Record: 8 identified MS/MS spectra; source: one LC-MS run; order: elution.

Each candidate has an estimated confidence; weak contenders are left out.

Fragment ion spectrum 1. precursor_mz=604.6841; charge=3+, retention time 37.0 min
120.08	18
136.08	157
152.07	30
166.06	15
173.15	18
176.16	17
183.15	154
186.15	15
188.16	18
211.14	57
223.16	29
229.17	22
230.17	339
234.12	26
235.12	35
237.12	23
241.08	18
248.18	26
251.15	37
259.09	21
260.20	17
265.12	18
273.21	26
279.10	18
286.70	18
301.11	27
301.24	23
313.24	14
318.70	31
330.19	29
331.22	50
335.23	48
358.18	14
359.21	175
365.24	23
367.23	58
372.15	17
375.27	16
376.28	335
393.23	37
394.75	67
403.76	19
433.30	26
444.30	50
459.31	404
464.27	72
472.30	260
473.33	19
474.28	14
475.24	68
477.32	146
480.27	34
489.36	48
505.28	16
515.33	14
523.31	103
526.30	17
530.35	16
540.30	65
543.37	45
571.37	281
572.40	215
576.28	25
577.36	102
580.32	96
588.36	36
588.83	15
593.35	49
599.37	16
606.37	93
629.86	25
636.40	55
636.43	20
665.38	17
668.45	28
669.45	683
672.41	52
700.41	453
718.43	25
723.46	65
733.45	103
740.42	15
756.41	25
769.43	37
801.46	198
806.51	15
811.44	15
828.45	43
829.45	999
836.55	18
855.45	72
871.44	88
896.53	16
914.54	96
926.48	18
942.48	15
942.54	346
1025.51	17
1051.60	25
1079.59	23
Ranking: {"(+229.16)-ELVEELHPLM(+15.99)K(+229.16)": 0.99}
Protein: FRY microtubule binding protein (Fry, A0A096MKB4)
Residues: 1044-1054
Organism: Rattus norvegicus
Stretches of unproven order: none
Matched peaks:
183.15  PL-28 internal
211.14  PL internal
223.16  LH-28 internal
230.17  intact tag
235.12  HP internal
241.08  EE-18 internal
251.15  LH internal
259.09  EE internal
286.70  y3-64(2+)
318.70  y3(2+)
331.22  a1
335.23  y4-64(2+)
358.18  PLM(+15.99) internal
359.21  b1
367.23  y4(2+)
376.28  y1
444.30  a2
459.31  y2-64
472.30  b2
523.31  y2
540.30  b7(2+)
543.37  a3
571.37  b3
572.40  y3-64
588.83  b8(2+)
636.40  y3
669.45  y4-64
672.41  a4
700.41  b4
733.45  y4
801.46  a5
806.51  y5-64
811.44  b5-18
829.45  b5
914.54  a6
942.54  b6
1051.60  a7
1079.59  b7

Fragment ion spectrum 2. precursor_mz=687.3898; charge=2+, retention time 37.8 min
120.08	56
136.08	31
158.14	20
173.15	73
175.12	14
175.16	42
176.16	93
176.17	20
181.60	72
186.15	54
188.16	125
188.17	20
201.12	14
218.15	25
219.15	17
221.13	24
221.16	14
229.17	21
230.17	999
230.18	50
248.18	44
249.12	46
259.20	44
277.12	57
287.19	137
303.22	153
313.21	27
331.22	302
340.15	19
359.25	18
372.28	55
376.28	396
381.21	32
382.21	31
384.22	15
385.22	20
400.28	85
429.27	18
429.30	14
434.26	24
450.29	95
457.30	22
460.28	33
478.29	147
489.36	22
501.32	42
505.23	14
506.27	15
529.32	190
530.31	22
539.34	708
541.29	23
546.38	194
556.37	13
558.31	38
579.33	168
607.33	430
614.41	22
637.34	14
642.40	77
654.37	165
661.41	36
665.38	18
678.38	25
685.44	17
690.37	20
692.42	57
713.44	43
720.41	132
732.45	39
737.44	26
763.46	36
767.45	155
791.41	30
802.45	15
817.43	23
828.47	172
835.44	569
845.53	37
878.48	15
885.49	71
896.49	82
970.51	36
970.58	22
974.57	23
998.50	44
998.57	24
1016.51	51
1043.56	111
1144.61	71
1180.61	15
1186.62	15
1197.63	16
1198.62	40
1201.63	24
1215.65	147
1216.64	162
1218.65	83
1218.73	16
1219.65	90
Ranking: {"(+229.16)-TFELDYK(+229.16)": 0.99}
Protein: Beta-galactosidase (Glb1, A6I3N5)
Residues: 32-38
Organism: Rattus norvegicus
Stretches of unproven order: none
Matched peaks:
120.08  imm(F)
136.08  imm(Y)
230.17  intact tag
249.12  FE-28 internal
277.12  FE internal
303.22  a1
331.22  b1
359.25  y1-17
376.28  y1
450.29  a2
460.28  b2-18
478.29  b2
505.23  FELD internal
539.34  y2
579.33  a3
607.33  b3
637.34  y3-17
654.37  y3
678.38  parent-18(2+)
692.42  a4
720.41  b4
767.45  y4
817.43  b5-18
835.44  b5
878.48  y5-18
896.49  y5
970.51  a6
998.50  b6
1043.56  y6

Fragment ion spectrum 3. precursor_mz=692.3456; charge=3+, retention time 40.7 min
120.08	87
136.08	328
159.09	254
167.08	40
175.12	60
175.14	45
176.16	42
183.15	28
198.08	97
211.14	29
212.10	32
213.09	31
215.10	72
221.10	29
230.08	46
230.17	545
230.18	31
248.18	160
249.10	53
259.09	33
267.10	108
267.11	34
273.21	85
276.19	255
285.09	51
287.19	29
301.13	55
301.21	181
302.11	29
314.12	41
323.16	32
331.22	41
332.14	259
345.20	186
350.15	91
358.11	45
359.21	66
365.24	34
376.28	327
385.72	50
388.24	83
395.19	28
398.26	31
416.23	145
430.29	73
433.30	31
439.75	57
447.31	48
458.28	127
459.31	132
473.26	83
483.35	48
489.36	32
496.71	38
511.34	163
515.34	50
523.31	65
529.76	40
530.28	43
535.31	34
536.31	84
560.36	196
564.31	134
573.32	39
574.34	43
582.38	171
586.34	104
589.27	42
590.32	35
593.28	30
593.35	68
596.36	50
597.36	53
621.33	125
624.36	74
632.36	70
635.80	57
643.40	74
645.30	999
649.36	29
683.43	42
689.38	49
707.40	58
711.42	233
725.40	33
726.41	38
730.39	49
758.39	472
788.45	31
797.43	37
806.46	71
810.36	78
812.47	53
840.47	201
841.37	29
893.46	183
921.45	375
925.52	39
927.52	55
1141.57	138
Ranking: {"(+229.16)-APLAEEWDYM(+15.99)TM(+15.99)K(+229.16)": 0.99}
Protein: Amine oxidase [flavin-containing] B (Maob, P19643)
Residues: 137-149
Organism: Rattus norvegicus
Stretches of unproven order: W7-D8, Y9-M10
Matched peaks:
136.08  imm(Y)
159.09  imm(W)
230.17  intact tag
273.21  a1
301.21  b1
376.28  y1
398.26  b2
459.31  y2-64
483.35  a3
511.34  b3
523.31  y2
560.36  y3-64
582.38  b4
624.36  y3
683.43  a5
707.40  y4-64
711.42  b5
812.47  a6
840.47  b6
1141.57  b8

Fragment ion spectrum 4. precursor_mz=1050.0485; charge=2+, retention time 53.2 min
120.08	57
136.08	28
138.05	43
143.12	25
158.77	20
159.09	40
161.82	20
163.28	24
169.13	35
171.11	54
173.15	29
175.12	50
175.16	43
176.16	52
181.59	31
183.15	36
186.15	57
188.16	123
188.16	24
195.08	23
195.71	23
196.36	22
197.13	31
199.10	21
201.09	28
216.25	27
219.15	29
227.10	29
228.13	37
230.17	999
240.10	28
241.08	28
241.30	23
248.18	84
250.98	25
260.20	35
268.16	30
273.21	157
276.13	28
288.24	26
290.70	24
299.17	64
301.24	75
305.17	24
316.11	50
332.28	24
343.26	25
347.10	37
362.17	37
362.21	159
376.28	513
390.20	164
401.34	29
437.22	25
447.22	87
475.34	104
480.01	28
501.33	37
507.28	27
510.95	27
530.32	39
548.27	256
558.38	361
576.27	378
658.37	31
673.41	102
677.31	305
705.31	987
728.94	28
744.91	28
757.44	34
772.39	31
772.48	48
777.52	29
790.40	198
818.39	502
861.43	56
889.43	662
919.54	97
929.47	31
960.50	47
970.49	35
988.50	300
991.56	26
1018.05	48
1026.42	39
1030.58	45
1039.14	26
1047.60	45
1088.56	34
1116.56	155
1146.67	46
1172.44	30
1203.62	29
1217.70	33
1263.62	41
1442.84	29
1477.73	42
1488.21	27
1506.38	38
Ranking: {"(+229.16)-C(+57.02)GEEIAVQFVDM(+15.99)VK(+229.16)": 0.99}
Protein: D-3-phosphoglycerate dehydrogenase (Phgdh, O08651)
Residues: 295-308
Organism: Rattus norvegicus
Stretches of unproven order: V10-D11
Matched peaks:
120.08  imm(F)
143.12  AV-28 internal
171.11  AV internal
228.13  VQ internal
230.17  intact tag
276.13  QF internal
299.17  AVQ internal
316.11  GEE internal
362.17  FVD internal
362.21  a1
376.28  y1
390.20  b1
447.22  b2
475.34  y2
548.27  a3
558.38  y3-64
576.27  b3
673.41  y4-64
677.31  a4
705.31  b4
772.48  y5-64
790.40  a5
818.39  b5
861.43  a6
889.43  b6
919.54  y6-64
960.50  a7
970.49  b7-18
988.50  b7
1018.05  parent-64(2+)
1047.60  y7-64
1088.56  a8
1116.56  b8
1146.67  y8-64
1217.70  y9-64
1263.62  b9
1477.73  b11

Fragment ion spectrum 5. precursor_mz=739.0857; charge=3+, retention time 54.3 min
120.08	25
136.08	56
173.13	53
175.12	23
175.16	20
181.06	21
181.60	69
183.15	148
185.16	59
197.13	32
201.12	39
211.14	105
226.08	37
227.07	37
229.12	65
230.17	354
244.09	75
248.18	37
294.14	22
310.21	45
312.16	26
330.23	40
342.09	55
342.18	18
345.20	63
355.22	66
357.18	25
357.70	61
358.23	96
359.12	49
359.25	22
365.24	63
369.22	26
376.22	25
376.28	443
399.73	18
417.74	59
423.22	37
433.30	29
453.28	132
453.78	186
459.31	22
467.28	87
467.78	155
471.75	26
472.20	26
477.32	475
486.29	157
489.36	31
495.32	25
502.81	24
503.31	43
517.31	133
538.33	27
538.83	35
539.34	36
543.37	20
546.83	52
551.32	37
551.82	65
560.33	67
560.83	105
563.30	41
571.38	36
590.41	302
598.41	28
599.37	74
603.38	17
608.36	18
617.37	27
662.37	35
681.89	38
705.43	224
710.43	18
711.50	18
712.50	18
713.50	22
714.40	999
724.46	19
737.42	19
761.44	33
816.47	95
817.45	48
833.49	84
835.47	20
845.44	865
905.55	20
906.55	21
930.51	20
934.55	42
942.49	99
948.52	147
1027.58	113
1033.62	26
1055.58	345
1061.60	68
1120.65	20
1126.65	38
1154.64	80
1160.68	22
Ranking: {"(+229.16)-QQLDMPLVLDQDLTK(+229.16)": 0.99}
Protein: Olfactory marker protein (Omp, P08523)
Residues: 9-23
Organism: Rattus norvegicus
Stretches of unproven order: none
Matched peaks:
183.15  PL-28 internal
201.12  LD-28 internal
211.14  PL internal
229.12  LD internal
230.17  intact tag
244.09  DQ internal
310.21  PLV internal
330.23  a1
342.18  MPL internal
357.18  QLD internal
358.23  b1
359.12  DQD internal
359.25  y1-17
376.28  y1
459.31  y2-18
472.20  LDQD internal
477.32  y2
486.29  b2
538.33  PLVLD internal
571.38  a3
590.41  y3
599.37  b3
705.43  y4
714.40  b4
816.47  y5-17
817.45  a5
833.49  y5
845.44  b5
930.51  y6-18
942.49  b6
948.52  y6
1027.58  a7
1055.58  b7
1061.60  y7
1126.65  a8
1154.64  b8
1160.68  y8

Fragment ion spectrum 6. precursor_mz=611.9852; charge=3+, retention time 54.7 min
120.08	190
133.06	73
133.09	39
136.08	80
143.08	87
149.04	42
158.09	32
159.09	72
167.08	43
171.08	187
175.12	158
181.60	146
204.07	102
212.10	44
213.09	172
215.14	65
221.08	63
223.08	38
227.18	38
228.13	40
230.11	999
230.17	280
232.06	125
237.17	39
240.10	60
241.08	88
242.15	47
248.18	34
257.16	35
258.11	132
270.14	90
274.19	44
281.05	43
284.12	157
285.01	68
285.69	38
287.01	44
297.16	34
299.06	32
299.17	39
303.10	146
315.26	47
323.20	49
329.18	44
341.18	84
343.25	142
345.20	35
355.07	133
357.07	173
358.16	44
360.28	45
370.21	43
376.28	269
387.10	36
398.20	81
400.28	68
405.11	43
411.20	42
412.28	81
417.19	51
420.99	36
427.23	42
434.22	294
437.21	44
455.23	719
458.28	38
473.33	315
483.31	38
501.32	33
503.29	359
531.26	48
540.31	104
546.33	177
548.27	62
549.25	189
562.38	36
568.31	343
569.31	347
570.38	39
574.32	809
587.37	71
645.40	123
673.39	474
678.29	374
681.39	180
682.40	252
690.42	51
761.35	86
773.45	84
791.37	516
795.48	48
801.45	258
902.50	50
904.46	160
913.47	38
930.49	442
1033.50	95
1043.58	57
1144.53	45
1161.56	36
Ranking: {"(+229.16)-IC(+57.02)AVQEIIEDC(+57.02)VR": 0.99}
Protein: BAG family molecular chaperone regulator 5 (Bag5, Q5QJC9)
Residues: 156-168
Organism: Rattus norvegicus
Stretches of unproven order: none
Matched peaks:
158.09  y1-17
175.12  y1
230.17  intact tag
257.16  y2-17
274.19  y2
299.17  AVQ internal
315.26  a1
343.25  b1
358.16  IED internal
387.10  EDC(+57.02)-18 internal
405.11  EDC(+57.02) internal
417.19  y3-17
434.22  y3
503.29  b2
546.33  a3
549.25  y4
574.32  b3
645.40  a4
673.39  b4
678.29  y5
773.45  a5
791.37  y6
801.45  b5
902.50  a6
904.46  y7
913.47  b6-17
930.49  b6
1033.50  y8
1043.58  b7
1144.53  y9-17
1161.56  y9

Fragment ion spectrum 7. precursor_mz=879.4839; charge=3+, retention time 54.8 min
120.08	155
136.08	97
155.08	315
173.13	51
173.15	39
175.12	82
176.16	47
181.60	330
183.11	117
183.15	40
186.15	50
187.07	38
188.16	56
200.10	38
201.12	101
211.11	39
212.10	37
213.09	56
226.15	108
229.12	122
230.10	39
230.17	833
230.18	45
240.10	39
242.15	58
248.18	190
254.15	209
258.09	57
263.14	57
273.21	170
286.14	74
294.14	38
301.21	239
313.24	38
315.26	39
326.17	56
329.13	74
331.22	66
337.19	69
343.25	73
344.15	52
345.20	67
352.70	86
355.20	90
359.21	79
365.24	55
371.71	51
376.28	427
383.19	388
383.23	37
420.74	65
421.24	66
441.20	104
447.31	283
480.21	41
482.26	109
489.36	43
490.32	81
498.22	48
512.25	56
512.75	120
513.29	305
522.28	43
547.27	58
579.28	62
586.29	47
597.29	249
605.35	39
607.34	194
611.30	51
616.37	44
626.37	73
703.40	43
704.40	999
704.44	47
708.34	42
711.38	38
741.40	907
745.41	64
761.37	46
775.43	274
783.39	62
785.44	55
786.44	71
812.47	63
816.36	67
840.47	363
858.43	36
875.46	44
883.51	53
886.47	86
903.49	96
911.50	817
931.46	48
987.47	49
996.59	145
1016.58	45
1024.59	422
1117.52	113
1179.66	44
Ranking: {"(+229.16)-APDLDVALPGVEVDIQAPC(+57.02)AK(+229.16)": 0.99}
Protein: AHNAK nucleoprotein 2 (Ahnak2, A0A8I6AAE1)
Organism: Rattus norvegicus
Stretches of unproven order: P2-D3, P9-D14
Matched peaks:
155.08  PG internal
200.10  QA internal
201.12  DL-28 internal
213.09  PD internal
229.12  DL internal
230.10  PC(+57.02)-28 internal
230.17  intact tag
242.15  IQ internal
254.15  PGV internal
258.09  PC(+57.02) internal
273.21  a1
286.14  DVA internal
301.21  b1
326.17  PDL internal
329.13  APC(+57.02) internal
344.15  DLD internal
352.70  y4(2+)
376.28  y1
383.19  PGVE internal
441.20  PDLD internal
447.31  y2
482.26  PGVEV internal
513.29  b3
597.29  PGVEVD internal
607.34  y3
611.30  PDLDVA internal
626.37  b4
704.40  y4
741.40  b5
775.43  y5
812.47  a6
840.47  b6
883.51  a7
886.47  y6-17
903.49  y6
911.50  b7
996.59  a8
1016.58  y7
1024.59  b8

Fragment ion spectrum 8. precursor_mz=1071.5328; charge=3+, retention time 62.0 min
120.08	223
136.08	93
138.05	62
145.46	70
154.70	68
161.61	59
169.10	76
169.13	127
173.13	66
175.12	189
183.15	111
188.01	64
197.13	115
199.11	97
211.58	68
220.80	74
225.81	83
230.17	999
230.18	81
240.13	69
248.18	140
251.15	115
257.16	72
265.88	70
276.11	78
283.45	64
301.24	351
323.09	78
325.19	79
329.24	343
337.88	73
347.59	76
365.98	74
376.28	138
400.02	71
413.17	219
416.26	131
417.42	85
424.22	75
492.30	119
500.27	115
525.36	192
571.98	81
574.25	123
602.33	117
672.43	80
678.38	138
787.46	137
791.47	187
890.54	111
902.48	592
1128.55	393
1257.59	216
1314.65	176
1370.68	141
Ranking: {"(+229.16)-VPVFDDPAEDLLTHLEPTC(+57.02)AAM(+15.99)EAAVR": 0.90}
Protein: Dual specificity phosphatase 28 (Dusp28, A0ABK0LCV3)
Residues: 60-86
Organism: Rattus norvegicus
Stretches of unproven order: P2-V3, P7-D10, L11-E23, A24-V26
Matched peaks:
120.08  imm(F)
175.12  y1
230.17  intact tag
257.16  y2-17
301.24  a1
329.24  b1
413.17  DPAE internal
416.26  y4
525.36  b3
574.25  PVFDD internal
672.43  b4
787.46  b5
902.48  b6
1128.55  y11-64
1257.59  y12-64
1314.65  b10
1370.68  y13-64

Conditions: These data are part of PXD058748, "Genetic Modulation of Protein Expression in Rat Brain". Organism(s): Rattus norvegicus. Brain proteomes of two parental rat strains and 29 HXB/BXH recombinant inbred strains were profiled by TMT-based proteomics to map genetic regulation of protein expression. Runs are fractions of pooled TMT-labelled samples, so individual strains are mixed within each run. Sample conditions: material: whole brain. Protein digestion was performed with trypsin. Instrument and fragmentation method: Orbitrap Fusion, HCD.